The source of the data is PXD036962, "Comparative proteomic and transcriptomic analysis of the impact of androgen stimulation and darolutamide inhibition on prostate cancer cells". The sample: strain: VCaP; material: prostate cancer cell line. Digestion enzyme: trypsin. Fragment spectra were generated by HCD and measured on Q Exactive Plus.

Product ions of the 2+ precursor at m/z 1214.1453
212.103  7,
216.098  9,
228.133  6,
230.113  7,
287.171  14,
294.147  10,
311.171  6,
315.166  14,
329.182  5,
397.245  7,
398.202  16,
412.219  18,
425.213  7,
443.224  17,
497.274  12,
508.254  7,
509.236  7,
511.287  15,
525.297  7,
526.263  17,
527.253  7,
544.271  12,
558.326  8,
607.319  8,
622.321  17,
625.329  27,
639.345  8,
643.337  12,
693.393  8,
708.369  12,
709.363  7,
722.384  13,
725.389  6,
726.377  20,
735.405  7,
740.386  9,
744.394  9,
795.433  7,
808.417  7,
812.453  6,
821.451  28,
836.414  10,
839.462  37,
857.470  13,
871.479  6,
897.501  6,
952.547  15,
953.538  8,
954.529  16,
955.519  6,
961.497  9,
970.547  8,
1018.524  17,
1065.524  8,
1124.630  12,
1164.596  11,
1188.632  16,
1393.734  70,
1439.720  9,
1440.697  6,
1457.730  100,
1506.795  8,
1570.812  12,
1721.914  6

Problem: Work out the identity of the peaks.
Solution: 294.147 y2, 622.321 y6, 735.405 y7, 961.497 y9, 1018.524 y10, 1188.632 y12, 1457.730 y15, 1570.812 y16, 216.098 b3, 315.166 b4, 443.224 b5, 544.271 b6, 643.337 b7, 744.394 b8, 857.470 b9, 970.547 b10, 1124.630 b12, 558.326 y6-64, 897.501 y9-64, 954.529 y10-64, 1393.734 y15-64, 1439.720 y15-18, 1440.697 y15-17, 425.213 b5-18, 526.263 b6-18, 625.329 b7-18, 726.377 b8-18, 839.462 b9-18, 952.547 b10-18, 953.538 b10-17, 287.171 a4, 212.103 internal-QT-18, 228.133 internal-VQ, 230.113 internal-QT, 311.171 internal-VQT-18, 329.182 internal-VQT

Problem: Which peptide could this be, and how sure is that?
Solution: TGGVQTVTLIPGDGIGPEISAAVM[+15.9949]K
Probability correct: 0.99

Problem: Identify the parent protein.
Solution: Isocitrate dehydrogenase [NAD] subunit alpha, mitochondrial (IDH3A, P50213), residues 28 to 52.

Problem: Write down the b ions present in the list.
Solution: b3, b4, b5, b6, b7, b8, b9, b10 and b12.

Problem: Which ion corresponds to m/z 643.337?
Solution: The signal at m/z 643.337 is annotated b7: the first 7 residues (TGGVQTV), charge 1+.

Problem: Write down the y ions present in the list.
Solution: y2, y6, y7, y9, y10, y12, y15 and y16.